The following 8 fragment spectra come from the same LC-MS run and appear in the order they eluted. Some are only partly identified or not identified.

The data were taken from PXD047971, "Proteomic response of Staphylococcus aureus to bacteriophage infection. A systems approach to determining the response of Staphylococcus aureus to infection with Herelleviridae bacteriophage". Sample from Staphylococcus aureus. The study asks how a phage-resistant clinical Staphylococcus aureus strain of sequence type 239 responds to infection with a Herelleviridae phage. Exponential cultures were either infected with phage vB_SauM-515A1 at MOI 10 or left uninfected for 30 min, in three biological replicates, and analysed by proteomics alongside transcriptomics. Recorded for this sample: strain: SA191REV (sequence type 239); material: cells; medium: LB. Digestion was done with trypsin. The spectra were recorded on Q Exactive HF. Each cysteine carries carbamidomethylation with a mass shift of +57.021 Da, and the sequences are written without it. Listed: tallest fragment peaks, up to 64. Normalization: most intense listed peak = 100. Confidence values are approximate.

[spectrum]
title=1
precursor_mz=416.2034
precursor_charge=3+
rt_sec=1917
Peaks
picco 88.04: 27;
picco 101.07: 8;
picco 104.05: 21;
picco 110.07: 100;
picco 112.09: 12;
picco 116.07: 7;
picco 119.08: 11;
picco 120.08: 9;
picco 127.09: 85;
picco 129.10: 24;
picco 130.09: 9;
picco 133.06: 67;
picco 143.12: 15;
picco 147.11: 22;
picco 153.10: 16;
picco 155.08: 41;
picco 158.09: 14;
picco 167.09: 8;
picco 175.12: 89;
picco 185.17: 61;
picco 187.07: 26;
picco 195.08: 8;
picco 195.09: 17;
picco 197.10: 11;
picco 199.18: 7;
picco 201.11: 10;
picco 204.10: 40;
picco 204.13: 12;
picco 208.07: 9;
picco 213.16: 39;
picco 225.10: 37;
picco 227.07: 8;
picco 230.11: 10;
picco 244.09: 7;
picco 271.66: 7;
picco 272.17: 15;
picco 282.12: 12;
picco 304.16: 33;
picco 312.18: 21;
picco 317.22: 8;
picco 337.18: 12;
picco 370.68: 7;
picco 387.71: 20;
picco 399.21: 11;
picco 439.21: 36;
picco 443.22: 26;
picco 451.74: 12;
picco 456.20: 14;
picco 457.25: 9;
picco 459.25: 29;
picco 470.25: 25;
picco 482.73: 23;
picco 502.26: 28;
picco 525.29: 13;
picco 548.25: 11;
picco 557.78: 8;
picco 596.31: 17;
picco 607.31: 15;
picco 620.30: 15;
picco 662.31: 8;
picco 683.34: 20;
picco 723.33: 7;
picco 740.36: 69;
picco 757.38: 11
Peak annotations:
mz,ion
88.04,a1
101.07,imm(Q)
104.05,imm(M)
112.09,imm(R-NH3)
158.09,y1-NH3
175.12,y1
227.07,b2-NH3
244.09,b2
271.66,y4++
272.17,y2
337.18,y5++
387.71,y6++
443.22,y7-NH3++
451.74,y7++
502.26,y8++
525.29,y4-NH3
557.78,y9-NH3++
757.38,y6-NH3
Best candidate: DQTQTMNRPR
How sure: near certain, 99%
Likely interfering peptide: GPMSHGSHFHR (3+), giving b2 155.08, y2 312.18, y3 459.25, y4 596.31, y5 683.34, y6 740.36

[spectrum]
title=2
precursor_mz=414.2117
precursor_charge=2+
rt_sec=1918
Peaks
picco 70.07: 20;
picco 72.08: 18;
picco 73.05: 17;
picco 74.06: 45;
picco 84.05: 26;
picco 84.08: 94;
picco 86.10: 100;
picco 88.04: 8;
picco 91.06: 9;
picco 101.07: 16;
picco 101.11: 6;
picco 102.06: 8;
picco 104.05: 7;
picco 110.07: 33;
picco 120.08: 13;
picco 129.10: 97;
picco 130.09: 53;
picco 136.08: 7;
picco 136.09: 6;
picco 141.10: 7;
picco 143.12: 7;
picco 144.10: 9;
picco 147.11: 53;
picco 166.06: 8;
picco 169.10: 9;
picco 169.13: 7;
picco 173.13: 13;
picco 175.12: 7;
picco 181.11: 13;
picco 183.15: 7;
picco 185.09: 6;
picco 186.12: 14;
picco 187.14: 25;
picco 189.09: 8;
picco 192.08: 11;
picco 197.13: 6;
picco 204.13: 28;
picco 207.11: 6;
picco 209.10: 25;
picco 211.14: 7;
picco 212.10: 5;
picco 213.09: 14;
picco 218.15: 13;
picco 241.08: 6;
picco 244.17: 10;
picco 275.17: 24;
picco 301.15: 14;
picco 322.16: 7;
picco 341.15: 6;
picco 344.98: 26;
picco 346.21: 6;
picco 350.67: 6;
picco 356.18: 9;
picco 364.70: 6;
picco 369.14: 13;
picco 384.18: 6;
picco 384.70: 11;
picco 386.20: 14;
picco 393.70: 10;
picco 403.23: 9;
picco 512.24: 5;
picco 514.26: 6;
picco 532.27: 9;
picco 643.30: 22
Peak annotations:
mz,ion
84.08,imm(K-NH3)
101.11,imm(K)
110.07,imm(H)
129.10,y1-H2O
130.09,y1-NH3
147.11,y1
181.11,a2
209.10,b2
218.15,y2
346.21,y4
Best candidate: AHSWGAAK
How sure: very likely, 95%

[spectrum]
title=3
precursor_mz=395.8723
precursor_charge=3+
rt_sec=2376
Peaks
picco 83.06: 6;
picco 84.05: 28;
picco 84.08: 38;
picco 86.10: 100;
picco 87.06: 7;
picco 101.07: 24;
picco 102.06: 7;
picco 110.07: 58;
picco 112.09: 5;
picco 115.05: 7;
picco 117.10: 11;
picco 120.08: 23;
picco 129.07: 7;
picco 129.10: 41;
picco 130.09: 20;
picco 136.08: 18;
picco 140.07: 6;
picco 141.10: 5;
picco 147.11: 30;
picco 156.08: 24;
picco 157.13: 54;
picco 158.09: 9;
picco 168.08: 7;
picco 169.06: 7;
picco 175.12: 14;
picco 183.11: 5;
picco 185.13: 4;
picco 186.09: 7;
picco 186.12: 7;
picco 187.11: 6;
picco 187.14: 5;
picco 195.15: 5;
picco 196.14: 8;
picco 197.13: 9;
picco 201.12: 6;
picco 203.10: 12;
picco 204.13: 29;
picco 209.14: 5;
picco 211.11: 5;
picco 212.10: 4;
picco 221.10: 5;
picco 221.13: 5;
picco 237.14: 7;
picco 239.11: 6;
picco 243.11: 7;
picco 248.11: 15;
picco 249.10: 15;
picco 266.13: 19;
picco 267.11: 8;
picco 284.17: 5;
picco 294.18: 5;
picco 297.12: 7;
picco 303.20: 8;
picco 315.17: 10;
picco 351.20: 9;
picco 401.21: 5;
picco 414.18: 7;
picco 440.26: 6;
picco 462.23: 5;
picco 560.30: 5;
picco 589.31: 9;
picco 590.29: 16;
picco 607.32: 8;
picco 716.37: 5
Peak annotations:
mz,ion
84.05,imm(E-H2O)
84.08,imm(K-NH3)
101.07,imm(Q)
102.06,imm(E)
110.07,imm(H)
120.08,imm(F)
129.10,y1-H2O
130.09,y1-NH3
147.11,y1
186.12,y2-H2O
187.11,y2-NH3
204.13,y2
211.11,b2-NH3
243.11,int(QGG)
303.20,y3
414.18,int(FEH)
440.26,y4
716.37,y6
Best candidate: VQGGQFEHVGK
How sure: near certain, 99%

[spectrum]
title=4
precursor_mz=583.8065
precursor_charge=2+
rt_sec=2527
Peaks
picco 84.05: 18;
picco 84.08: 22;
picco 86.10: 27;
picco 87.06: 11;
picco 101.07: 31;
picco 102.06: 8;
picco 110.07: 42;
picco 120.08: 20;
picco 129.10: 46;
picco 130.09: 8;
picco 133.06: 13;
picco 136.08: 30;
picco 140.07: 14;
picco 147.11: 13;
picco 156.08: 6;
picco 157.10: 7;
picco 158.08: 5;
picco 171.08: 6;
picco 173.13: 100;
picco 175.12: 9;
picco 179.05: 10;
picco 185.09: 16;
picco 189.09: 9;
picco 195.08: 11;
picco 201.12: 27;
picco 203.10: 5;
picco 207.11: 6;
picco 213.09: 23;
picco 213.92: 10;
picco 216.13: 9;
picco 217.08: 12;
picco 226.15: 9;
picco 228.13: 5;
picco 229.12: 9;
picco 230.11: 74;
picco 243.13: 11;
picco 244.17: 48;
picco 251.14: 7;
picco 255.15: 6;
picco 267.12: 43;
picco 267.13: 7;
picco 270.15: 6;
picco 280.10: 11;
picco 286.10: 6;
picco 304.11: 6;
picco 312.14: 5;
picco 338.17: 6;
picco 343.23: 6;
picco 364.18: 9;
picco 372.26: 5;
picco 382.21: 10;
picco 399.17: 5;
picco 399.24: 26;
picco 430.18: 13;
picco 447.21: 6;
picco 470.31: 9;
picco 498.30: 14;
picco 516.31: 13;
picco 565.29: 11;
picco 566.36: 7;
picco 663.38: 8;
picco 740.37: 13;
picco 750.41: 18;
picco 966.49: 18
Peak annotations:
mz,ion
84.05,imm(E-H2O)
84.08,imm(K-NH3)
86.10,imm(L/I)
102.06,imm(E)
120.08,imm(F)
129.10,y1-H2O
130.09,y1-NH3
147.11,y1
173.13,a2
201.12,b2
226.15,y2-H2O
244.17,y2
270.15,b3-H2O
286.10,int(SES-H2O)
304.11,int(SES)
372.26,y3
498.30,y5-H2O
516.31,y5
663.38,y6
750.41,y7
966.49,y9
Best candidate: SLSESFGSKPK
How sure: near certain, 99%

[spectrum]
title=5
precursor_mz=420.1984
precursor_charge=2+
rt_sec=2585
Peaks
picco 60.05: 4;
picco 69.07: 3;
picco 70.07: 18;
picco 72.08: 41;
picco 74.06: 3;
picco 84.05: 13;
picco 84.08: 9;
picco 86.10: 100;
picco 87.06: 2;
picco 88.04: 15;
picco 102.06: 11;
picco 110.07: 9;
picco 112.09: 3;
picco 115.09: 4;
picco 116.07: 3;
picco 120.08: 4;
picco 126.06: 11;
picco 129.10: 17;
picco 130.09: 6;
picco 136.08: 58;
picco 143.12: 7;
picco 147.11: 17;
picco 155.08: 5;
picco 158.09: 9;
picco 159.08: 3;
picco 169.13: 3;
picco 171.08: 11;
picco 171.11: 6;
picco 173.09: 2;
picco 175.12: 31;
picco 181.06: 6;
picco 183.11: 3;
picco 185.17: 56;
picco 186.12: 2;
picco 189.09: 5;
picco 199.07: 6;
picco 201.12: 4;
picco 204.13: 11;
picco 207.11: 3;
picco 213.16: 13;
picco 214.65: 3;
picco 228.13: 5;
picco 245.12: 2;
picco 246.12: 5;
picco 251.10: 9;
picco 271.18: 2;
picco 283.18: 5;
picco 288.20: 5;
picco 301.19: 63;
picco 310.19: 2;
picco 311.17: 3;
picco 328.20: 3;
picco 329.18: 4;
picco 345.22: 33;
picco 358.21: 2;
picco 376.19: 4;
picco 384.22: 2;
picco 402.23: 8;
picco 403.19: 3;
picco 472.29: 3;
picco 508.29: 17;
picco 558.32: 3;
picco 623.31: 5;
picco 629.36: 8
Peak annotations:
mz,ion
60.05,imm(S)
84.05,imm(E-H2O)
86.10,imm(L/I)
88.04,imm(D)
102.06,a1
112.09,imm(R-NH3)
136.08,imm(Y)
158.09,y1-NH3
175.12,y1
189.09,a2
199.07,b2-H2O
271.18,y2-NH3
288.20,y2
328.20,y3-NH3
345.22,y3
508.29,y4
623.31,y5
Best candidate: ESDYGLR
How sure: near certain, 99%

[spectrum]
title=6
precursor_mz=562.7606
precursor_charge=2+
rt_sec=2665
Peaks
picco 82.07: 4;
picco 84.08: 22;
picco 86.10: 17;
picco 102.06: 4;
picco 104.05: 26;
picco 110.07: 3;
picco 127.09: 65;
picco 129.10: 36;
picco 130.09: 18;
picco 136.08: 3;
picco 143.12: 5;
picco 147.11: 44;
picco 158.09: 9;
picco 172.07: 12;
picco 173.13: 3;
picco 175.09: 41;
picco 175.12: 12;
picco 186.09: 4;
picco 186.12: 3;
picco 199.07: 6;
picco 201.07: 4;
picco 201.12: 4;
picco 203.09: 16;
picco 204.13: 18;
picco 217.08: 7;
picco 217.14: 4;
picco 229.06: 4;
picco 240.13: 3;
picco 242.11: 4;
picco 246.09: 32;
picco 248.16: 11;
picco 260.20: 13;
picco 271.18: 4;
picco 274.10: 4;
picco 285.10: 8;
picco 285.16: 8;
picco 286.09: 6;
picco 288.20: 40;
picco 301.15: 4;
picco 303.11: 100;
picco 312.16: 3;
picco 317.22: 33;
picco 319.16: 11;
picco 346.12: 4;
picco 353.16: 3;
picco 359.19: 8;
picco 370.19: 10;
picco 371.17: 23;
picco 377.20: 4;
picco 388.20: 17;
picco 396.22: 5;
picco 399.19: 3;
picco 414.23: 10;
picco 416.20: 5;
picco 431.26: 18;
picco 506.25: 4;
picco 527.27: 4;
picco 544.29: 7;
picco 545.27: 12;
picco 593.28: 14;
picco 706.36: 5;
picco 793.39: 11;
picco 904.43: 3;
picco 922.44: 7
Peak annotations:
mz,ion
84.08,imm(K-NH3)
86.10,imm(L/I)
102.06,imm(E)
104.05,imm(M)
129.10,y1-H2O
130.09,y1-NH3
147.11,y1
175.09,a2
203.09,b2
248.16,y2
346.12,int(SEE)
359.19,y3-H2O
377.20,y3
506.25,y4
593.28,y5
706.36,y6
793.39,y7
904.43,y8-H2O
922.44,y8
Best candidate: AMESLSEETK
How sure: near certain, 99%

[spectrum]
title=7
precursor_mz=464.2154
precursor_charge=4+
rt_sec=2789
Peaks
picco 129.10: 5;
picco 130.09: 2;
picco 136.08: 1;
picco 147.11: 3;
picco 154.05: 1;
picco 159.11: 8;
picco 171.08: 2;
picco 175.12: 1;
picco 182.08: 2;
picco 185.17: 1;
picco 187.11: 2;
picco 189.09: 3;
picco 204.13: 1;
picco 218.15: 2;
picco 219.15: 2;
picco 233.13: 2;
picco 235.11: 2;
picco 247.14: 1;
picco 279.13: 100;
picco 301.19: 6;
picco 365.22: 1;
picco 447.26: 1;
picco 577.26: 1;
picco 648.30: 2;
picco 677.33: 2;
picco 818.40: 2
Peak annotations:
mz,ion
129.10,y1-H2O
130.09,y1-NH3
147.11,y1
189.09,a2
301.19,y3
677.33,y6
Best candidate: SEESNSHLGHVFNDGPK
How sure: toss-up, 60%

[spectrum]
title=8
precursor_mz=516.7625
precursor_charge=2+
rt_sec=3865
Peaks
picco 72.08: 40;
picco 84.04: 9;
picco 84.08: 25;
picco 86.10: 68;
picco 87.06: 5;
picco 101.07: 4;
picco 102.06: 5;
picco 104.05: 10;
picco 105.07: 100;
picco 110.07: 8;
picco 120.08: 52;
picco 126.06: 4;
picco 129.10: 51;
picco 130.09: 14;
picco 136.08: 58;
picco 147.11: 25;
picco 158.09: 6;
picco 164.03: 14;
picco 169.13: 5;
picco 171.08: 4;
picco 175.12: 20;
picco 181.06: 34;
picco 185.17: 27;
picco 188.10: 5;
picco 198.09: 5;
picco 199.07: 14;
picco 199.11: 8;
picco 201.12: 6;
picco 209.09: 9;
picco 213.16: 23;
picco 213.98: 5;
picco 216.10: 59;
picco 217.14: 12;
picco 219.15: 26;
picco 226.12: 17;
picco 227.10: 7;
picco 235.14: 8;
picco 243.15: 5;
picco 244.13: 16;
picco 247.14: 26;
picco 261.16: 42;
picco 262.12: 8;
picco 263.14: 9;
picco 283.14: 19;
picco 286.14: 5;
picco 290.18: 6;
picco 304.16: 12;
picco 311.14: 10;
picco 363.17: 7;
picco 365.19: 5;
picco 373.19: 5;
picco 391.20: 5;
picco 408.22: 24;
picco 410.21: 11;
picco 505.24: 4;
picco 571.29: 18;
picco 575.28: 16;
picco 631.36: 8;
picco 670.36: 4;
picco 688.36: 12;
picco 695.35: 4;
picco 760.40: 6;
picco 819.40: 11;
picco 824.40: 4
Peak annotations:
mz,ion
72.08,imm(V)
84.04,imm(Q-NH3)
84.08,imm(K-NH3)
87.06,imm(N)
101.07,imm(Q)
120.08,imm(F)
129.10,y1-H2O
130.09,y1-NH3
136.08,imm(Y)
147.11,y1
188.10,a2
198.09,b2-H2O
199.07,b2-NH3
216.10,b2
243.15,y2-H2O
244.13,y2-NH3
261.16,y2
363.17,b3
391.20,y3-NH3
408.22,y3
410.21,int(FVY)
571.29,y4
670.36,y5
Best candidate: SQFVYFNK
How sure: near certain, 99%